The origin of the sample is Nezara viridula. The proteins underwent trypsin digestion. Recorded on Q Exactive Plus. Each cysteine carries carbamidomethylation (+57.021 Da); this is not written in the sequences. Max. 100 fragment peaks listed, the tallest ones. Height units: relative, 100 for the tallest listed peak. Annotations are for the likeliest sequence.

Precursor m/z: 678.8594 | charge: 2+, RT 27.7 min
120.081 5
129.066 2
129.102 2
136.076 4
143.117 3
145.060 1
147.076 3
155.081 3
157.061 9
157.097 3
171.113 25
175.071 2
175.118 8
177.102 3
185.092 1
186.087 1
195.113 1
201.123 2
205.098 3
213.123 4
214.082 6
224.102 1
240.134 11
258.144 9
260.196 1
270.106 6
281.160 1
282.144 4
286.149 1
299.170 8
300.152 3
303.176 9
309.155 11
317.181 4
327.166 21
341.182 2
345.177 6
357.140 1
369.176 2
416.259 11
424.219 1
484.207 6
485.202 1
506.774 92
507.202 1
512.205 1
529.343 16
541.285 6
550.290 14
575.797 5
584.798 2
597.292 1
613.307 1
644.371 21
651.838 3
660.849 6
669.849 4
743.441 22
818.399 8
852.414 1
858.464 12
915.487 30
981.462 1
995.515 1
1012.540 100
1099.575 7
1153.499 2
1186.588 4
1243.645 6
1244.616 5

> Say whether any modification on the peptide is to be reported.
No modification to report.

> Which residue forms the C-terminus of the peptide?
Arginine, i.e. R.

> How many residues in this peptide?
A total of 13 residues.

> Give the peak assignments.
y1 +R (175.118), y2 +Q (303.176), y3 +I (416.259), y4 +I (529.343), y5 +D (644.371), y6 +V (743.441), y7 +D (858.464), y8 +G (915.487), y9 +P (1012.540), y9(2+) (506.774), y10 +S (1099.575), y10(2+) (550.290), b2 +LG (171.113), b3 +S (258.144), b4 +S (345.177), y2-NH3 (286.149), y9-NH3 (995.515), y10-H2O(2+) (541.285), y11-H2O(2+) (584.798), y12-H2O(2+) (613.307), b3-H2O (240.134), b4-H2O (327.166), b5-H2O (424.219), a2 (143.117), a4 (317.181), parent-H2O(2+) (669.849), int(GS) (145.060), int(SS-CO) (147.076), int(PG) (155.081), int(SS-H2O) (157.061), int(SP-CO) (157.097), int(SS) (175.071), int(SP) (185.092), int(PGD) (270.106), int(SPGD) (357.140), int(PGDV) (369.176)

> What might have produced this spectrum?
LGSSPGDVDIIQR
Conf.: near certain

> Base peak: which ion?
Ion: y9. m/z: 1012.540. Corresponds to the last 9 residues (PGDVDIIQR), charge 1+.

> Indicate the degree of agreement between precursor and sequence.
The error is -0.2 ppm relative to the theoretical m/z of 678.8595.